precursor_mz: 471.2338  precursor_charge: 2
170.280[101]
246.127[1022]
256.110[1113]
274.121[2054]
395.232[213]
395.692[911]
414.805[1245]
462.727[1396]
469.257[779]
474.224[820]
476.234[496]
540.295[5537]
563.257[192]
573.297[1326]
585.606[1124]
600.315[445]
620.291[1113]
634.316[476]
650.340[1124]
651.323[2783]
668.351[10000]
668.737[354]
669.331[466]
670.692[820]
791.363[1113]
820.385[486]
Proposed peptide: SWQAFFR - very high, 99%
Modified residues: none | Calculated monoisotopic mass: 940.4555 Da | Intensity explained: 69% | Bond coverage: 4 of 6 | Stretches of unproven order: S1-W2, F6-R7
Annotated peaks: 246.127 a2 | 256.110 b2-H2O | 274.121 b2 | 462.727 p-NH3++ | 469.257 y3 | 540.295 y4 | 620.291 b5 | 651.323 y5-NH3 | 668.351 y5

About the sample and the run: The biological source of the sample is Chlamydomonas reinhardtii. Experimental condition: material: purified mitochondria; extract: immunoprecipitation eluate. Protease: trypsin. MS/MS acquired on Q Exactive.